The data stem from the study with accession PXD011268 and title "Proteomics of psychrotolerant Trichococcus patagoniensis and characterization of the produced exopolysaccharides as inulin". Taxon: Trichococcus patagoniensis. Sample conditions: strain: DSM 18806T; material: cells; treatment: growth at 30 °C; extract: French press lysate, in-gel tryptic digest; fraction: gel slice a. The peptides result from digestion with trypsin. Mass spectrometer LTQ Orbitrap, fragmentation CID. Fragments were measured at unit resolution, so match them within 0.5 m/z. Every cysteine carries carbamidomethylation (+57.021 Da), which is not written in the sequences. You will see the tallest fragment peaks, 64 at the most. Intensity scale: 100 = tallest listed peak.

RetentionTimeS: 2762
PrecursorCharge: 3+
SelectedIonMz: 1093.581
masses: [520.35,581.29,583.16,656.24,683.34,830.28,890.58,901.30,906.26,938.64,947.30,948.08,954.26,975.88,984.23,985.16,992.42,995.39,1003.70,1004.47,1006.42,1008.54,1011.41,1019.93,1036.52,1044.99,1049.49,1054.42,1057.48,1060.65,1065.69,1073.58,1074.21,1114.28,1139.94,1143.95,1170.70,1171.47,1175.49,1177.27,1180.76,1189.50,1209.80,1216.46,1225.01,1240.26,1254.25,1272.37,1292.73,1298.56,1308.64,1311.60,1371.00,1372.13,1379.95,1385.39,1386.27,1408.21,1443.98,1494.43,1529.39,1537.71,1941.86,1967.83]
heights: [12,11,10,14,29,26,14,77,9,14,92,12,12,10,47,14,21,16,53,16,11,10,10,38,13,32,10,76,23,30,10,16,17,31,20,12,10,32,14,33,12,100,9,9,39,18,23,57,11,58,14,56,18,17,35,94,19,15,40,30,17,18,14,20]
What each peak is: 683.34 -> y7 | 830.28 -> y8 +F | 901.30 -> y9 +A | 1114.28 -> y11 +NV | 1171.47 -> y12 +G | 1272.37 -> y13 +T | 1385.39 -> y14 +I | 1967.83 -> y19 | 984.23 -> y19^2 | 1019.93 -> y20^2 +A | 1143.95 -> y22^2 +TF | 581.29 -> b5 | 992.42 -> b9 | 1311.60 -> b12 +TFA | 656.24 -> b12^2 | 1537.71 -> b14 +PE | 947.30 -> b17^2 +ENI | 1003.70 -> b18^2 +I | 1054.42 -> b19^2 +T | 1139.94 -> b21^2 +GN | 1189.50 -> b22^2 +V | 1225.01 -> b23^2 +A | 1298.56 -> b24^2 +F | 1379.95 -> b25^2 +Y | 1443.98 -> b27^2 +GA | 1494.43 -> b28^2 +T | 1170.70 -> y23-H2O^2 | 1371.00 -> b25-H2O^2 | 1529.39 -> b29-H2O^2 | 975.88 -> y19-NH3^2 or y19-H2O^2 | 995.39 -> b18-NH3^2 or b18-H2O^2 | 1386.27 -> y14 isotope
Shortlist:
  IIVRVPNEATFAPEENIITGNVAFYGATSGK [99%]
Calculated mass: 3277.6983 Da | Share of listed intensity explained: 72% | Cleavages seen: 16 of 30 | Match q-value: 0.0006 | Species: Trichococcus patagoniensis | Neutral mass: 3277.721 Da